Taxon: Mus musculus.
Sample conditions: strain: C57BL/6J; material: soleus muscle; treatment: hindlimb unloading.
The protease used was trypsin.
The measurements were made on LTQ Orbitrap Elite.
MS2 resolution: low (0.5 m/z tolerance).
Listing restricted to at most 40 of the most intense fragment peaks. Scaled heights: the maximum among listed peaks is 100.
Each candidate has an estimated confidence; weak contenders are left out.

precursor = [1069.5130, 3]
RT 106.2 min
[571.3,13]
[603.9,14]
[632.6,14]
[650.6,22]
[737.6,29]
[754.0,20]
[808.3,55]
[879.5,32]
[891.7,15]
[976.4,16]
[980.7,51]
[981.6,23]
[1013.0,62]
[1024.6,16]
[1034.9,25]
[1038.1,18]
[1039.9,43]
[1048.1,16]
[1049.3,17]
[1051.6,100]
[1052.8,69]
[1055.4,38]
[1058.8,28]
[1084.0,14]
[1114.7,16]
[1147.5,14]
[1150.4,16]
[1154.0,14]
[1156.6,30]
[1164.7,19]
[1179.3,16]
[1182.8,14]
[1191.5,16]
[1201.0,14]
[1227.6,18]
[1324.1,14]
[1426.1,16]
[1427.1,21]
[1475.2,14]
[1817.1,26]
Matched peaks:
- 650.6: y6
- 737.6: y7 +S
- 808.3: y8 +A
- 879.5: y9 +A
- 980.7: y10 +T
- 1051.6: y11 +A
- 1182.8: y12 +M
- 1426.1: y14 +NE
- 1817.1: y17 +DFE
- 603.9: b9 2+
- 891.7: b14 2+
- 1013.0: b16 2+ +NE
- 632.6: y6-H2O
- 1191.5: b20-H2O 2+
- 1164.7: b19 2+ or y12-H2O
- 981.6: y10 iso1
Putative IDs:
#1 DIK(cam)EKLC(cam)YVALDFENEMATAASSSSLEK (prob. 10%)
#2 DIKEK(cam)LC(cam)YVALDFENEMATAASSSSLEK (prob. 10%)
#3 (cam)-DIKEKLC(cam)YVALDFENEMATAASSSSLEK (prob. 5%)
#4 D(cam)IKEKLC(cam)YVALDFENEMATAASSSSLEK (prob. 5%)
The doubt is over which residue is modified.